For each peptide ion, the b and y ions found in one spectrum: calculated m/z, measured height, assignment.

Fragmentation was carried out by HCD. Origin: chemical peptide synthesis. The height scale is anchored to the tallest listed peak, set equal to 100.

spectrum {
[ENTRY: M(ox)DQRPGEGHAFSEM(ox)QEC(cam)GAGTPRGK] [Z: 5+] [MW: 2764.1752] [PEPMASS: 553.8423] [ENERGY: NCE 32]
147.113 <7%> <y1>
229.148 <5%> <y4++>
263.070 <8%> <b2>
308.182 <9%> <y6++>
343.701 <12%> <y7++>
372.212 <29%> <y8++>
452.227 <73%> <y9++>
457.288 <85%> <y4>
486.874 <10%> <b13+++>
508.557 <14%> <y14+++>
512.717 <26%> <b9++>
516.748 <31%> <y10++>
535.886 <20%> <b14+++>
547.229 <10%> <b4>
548.235 <29%> <b10++>
557.580 <14%> <y15+++>
558.336 <23%> <y5>
580.777 <10%> <y11++>
581.259 <8%> <y16+++>
615.357 <100%> <y6>
621.770 <18%> <b11++>
654.295 <11%> <y12++>
686.394 <25%> <y7>
718.816 <8%> <y13++>
729.807 <62%> <b13++>
743.416 <58%> <y8>
762.333 <12%> <y14++>
803.325 <22%> <b14++>
835.867 <8%> <y15++>
867.354 <12%> <b15++>
903.447 <36%> <y9>
1032.489 <11%> <y10>
}

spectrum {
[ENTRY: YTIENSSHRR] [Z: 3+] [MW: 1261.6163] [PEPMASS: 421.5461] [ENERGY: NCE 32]
175.119 <29%> <y1>
265.118 <8%> <b2>
278.159 <2%> <y4++>
321.675 <4%> <y5++>
331.220 <2%> <y2>
378.697 <30%> <y6++>
443.218 <42%> <y7++>
499.760 <99%> <y8++>
550.284 <100%> <y9++>
756.386 <3%> <y6>
885.429 <4%> <y7>
}

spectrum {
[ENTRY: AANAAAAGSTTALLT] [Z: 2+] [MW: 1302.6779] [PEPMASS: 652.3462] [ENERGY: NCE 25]
120.066 <30%> <y1>
143.081 <9%> <b2>
233.150 <100%> <y2>
257.124 <59%> <b3>
328.162 <78%> <b4>
346.234 <7%> <y3>
399.199 <69%> <b5>
417.271 <3%> <y4>
470.236 <59%> <b6>
541.273 <45%> <b7>
598.294 <10%> <b8>
619.366 <2%> <y6>
685.326 <7%> <b9>
706.398 <2%> <y7>
763.420 <12%> <y8>
834.457 <18%> <y9>
905.494 <13%> <y10>
958.459 <58%> <b12>
1071.543 <63%> <b13>
1184.627 <3%> <b14>
}

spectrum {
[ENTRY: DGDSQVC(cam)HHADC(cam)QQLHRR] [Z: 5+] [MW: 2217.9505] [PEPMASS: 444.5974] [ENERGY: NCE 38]
173.056 <29%> <b2>
175.119 <83%> <y1>
234.643 <3%> <y3++>
288.083 <10%> <b3>
291.185 <10%> <y4++>
331.220 <2%> <y2>
355.214 <12%> <y5++>
375.115 <6%> <b4>
419.244 <6%> <y6++>
440.883 <24%> <y10+++>
468.279 <4%> <y3>
486.569 <18%> <y11+++>
499.259 <81%> <y7++>
539.913 <14%> <y12+++>
556.773 <24%> <y8++>
592.291 <71%> <y9++>
660.821 <100%> <y10++>
729.350 <18%> <y11++>
809.365 <8%> <y12++>
997.511 <3%> <y7>
}

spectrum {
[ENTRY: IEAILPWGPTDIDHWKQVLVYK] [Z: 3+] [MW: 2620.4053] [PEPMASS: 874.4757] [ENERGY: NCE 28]
243.134 <15%> <b2>
310.176 <4%> <y2>
314.171 <39%> <b3>
409.245 <5%> <y3>
427.255 <39%> <b4>
522.329 <3%> <y4>
540.339 <4%> <b5>
600.848 <2%> <y9++>
871.467 <5%> <y14++>
899.978 <11%> <y15++>
993.018 <6%> <y16++>
1041.544 <100%> <y17++>
1098.086 <18%> <y18++>
1154.628 <4%> <y19++>
1190.147 <5%> <y20++>
}

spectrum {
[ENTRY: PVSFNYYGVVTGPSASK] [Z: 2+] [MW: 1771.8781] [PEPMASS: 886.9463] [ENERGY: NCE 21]
147.113 <12%> <y1>
197.128 <38%> <b2>
234.145 <18%> <y2>
284.160 <24%> <b3>
431.229 <29%> <b4>
489.267 <20%> <y5>
545.272 <24%> <b5>
546.288 <52%> <y6>
647.336 <65%> <y7>
708.335 <44%> <b6>
745.370 <10%> <y14++>
746.404 <68%> <y8>
788.886 <13%> <y15++>
845.473 <22%> <y9>
871.398 <24%> <b7>
902.494 <79%> <y10>
1027.488 <26%> <b9>
1065.557 <100%> <y11>
1126.557 <27%> <b10>
1227.604 <24%> <b11>
1228.621 <43%> <y12>
1342.664 <36%> <y13>
1489.732 <17%> <y14>
1576.764 <53%> <y15>
}

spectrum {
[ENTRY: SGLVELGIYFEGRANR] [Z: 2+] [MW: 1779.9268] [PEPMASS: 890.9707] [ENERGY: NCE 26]
175.119 <45%> <y1>
258.145 <38%> <b3>
289.162 <7%> <y2>
357.213 <20%> <b4>
360.199 <10%> <y3>
486.256 <29%> <b5>
573.322 <77%> <y5>
599.340 <20%> <b6>
648.346 <100%> <y11++>
656.361 <24%> <b7>
762.402 <10%> <y13++>
769.445 <9%> <b8>
1012.496 <10%> <y8>
1182.601 <12%> <y10>
1208.620 <13%> <b11>
1424.728 <9%> <y12>
}

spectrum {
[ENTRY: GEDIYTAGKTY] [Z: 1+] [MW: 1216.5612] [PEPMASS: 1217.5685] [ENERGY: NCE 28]
187.071 <2%> <b2>
283.129 <7%> <y2>
302.098 <24%> <b3>
411.224 <18%> <y3>
415.182 <19%> <b4>
468.245 <51%> <y4>
539.282 <43%> <y5>
578.246 <13%> <b5>
640.330 <50%> <y6>
679.293 <20%> <b6>
750.330 <33%> <b7>
803.393 <34%> <y7>
807.352 <21%> <b8>
916.477 <24%> <y8>
935.447 <28%> <b9>
1031.504 <10%> <y9>
1036.495 <100%> <b10>
}

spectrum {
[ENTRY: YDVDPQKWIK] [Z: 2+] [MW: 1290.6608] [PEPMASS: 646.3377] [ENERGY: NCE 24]
147.113 <34%> <y1>
260.197 <10%> <y2>
279.098 <56%> <b2>
378.166 <13%> <b3>
400.245 <25%> <y6++>
446.276 <11%> <y3>
457.758 <10%> <y7++>
493.193 <51%> <b4>
507.293 <100%> <y8++>
516.743 <8%> <b8++>
564.806 <32%> <y9++>
573.285 <1%> <b9++>
574.371 <5%> <y4>
718.304 <4%> <b6>
799.482 <91%> <y6>
846.399 <8%> <b7>
914.509 <33%> <y7>
1013.578 <20%> <y8>
1032.479 <17%> <b8>
1128.605 <4%> <y9>
1145.563 <28%> <b9>
}

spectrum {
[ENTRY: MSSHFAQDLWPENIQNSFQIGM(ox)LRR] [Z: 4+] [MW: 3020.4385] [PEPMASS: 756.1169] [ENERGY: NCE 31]
175.119 <5%> <y1>
443.171 <4%> <b4>
452.685 <8%> <b8++>
590.239 <7%> <b5>
602.266 <6%> <b10++>
606.981 <24%> <y15+++>
619.327 <5%> <y10++>
661.276 <6%> <b6>
669.007 <3%> <y16+++>
683.356 <14%> <y11++>
739.898 <6%> <y12++>
789.335 <5%> <b7>
796.920 <21%> <y13++>
861.441 <15%> <y14++>
904.362 <31%> <b8>
909.968 <100%> <y15++>
1003.007 <6%> <y16++>
1017.446 <37%> <b9>
1203.525 <8%> <b10>
}